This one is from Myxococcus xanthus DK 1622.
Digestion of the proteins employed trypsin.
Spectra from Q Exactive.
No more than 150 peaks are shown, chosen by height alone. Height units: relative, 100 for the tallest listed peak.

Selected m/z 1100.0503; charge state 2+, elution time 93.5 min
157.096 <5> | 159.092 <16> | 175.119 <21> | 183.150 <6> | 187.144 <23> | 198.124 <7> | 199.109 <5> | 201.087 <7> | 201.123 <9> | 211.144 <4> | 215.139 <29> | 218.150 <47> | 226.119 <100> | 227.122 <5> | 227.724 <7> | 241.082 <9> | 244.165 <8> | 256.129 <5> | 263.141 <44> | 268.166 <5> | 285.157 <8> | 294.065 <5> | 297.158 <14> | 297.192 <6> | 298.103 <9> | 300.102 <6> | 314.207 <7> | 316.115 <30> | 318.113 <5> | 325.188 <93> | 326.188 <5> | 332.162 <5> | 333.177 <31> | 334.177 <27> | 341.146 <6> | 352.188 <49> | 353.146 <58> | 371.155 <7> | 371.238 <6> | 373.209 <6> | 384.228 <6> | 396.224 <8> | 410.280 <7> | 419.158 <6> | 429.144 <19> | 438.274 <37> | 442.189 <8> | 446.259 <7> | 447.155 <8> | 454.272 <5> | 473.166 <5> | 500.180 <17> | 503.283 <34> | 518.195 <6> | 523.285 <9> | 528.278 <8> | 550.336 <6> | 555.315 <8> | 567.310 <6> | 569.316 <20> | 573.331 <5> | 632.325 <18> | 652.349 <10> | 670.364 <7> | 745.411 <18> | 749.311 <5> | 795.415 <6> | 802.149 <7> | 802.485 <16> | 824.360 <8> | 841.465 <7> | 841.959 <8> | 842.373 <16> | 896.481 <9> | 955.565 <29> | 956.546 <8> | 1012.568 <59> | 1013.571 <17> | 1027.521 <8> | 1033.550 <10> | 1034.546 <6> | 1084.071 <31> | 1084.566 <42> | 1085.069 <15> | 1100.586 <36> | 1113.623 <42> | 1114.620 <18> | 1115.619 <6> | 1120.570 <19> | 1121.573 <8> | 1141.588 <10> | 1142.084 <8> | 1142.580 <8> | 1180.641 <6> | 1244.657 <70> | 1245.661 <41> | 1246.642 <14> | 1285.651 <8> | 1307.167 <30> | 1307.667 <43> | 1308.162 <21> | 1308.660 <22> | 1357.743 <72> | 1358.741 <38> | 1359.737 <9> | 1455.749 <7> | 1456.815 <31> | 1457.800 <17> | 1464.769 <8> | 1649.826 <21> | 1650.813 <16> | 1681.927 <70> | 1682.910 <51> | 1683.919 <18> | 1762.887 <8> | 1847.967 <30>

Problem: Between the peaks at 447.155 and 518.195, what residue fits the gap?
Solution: Gap of 71.040 observed, consistent with residue mass 71.037 for alanine (A).

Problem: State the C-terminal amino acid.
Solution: K, lysine.

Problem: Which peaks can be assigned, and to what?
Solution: 218.150 y2 +AK | 333.177 y3 +N(deam) | 446.259 y4 +L | 503.283 y5 +G | 632.325 y6 +E | 745.411 y7 +L | 1012.568 y10 +GPI | 1113.623 y11 +T | 1244.657 y12 +M | 1357.743 y13 +I | 1456.815 y14 +V | 1681.927 y16 +PQ | 841.465 y16++ | 316.115 b3 +EEG | 447.155 b4 +M | 518.195 b5 +A | 842.373 b8 +PQV | 201.123 y2-NH3 | 670.364 y13-H2O++ | 241.082 b2-H2O | 298.103 b3-H2O | 429.144 b4-H2O | 500.180 b5-H2O | 824.360 b8-H2O | 419.158 a4 | 256.129 TGP internal | 268.166 GPI internal | 297.158 APQ internal | 300.102 EGM-H2O internal | 318.113 EGM internal | 325.188 PQV internal | 396.224 APQV internal | 438.274 PQVI internal | 569.316 PQVIM internal | 326.188 PQV internal iso1 | 841.959 y16++ iso1 | 1013.571 y10 iso1 | 1114.620 y11 iso1 | 1115.619 y11 iso2 | 1245.661 y12 iso1 | 1358.741 y13 iso1 | 1359.737 y13 iso2

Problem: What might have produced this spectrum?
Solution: EEGMAPQVIMTGPILEGLN(deam)AK
Estimated confidence: 99%

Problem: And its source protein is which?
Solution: Tyrosine--tRNA ligase (tyrS, Q1D838), residues 215 to 235.

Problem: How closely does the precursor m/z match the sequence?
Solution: The theoretical m/z is 1100.0554, which gives an error of -4.7 ppm.

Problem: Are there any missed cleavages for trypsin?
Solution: None present.

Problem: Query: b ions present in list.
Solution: b3, b4, b5 and b8.